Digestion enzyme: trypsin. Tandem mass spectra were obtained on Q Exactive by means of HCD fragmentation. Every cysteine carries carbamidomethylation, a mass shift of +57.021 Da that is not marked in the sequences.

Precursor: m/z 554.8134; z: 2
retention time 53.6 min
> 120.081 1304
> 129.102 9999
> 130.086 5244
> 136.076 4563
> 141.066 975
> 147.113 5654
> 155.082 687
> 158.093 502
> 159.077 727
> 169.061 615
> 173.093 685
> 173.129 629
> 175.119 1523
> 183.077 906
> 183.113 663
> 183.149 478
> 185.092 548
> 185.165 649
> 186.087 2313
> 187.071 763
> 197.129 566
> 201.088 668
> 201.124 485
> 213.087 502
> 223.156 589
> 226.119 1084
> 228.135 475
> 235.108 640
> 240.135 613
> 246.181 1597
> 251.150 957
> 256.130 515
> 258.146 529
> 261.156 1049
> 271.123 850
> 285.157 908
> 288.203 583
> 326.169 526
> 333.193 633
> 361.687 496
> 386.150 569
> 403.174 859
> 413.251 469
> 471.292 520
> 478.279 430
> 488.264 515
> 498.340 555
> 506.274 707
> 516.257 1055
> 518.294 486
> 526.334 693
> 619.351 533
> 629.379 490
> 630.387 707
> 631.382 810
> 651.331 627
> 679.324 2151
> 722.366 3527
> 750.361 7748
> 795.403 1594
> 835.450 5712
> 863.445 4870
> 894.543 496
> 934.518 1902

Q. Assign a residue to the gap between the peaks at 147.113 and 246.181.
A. The residue matching the gap of 99.068 is valine (V), residue mass 99.068.

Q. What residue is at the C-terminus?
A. Lysine, symbol K.

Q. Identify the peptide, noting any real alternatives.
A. MRDIYALVK
Assignment confidence: high, 99%

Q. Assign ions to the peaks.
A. 129.102 [y1-18] | 130.086 [y1-17] | 136.076 [imm Y] | 147.113 [y1] | 246.181 [y2] | 271.123 [b2-17] | 386.150 [b3-17] | 403.174 [b3] | 488.264 [a4] | 516.257 [b4] | 651.331 [a5] | 679.324 [b5] | 722.366 [a6] | 750.361 [b6] | 835.450 [a7] | 863.445 [b7]
Likely also present: KGQVIPGTLHLGSLNK [z=3] - 261.156 [y2] | 413.251 [b4] | 518.294 [y5] | 526.334 [b5] | 631.382 [y6] | 894.543 [b9]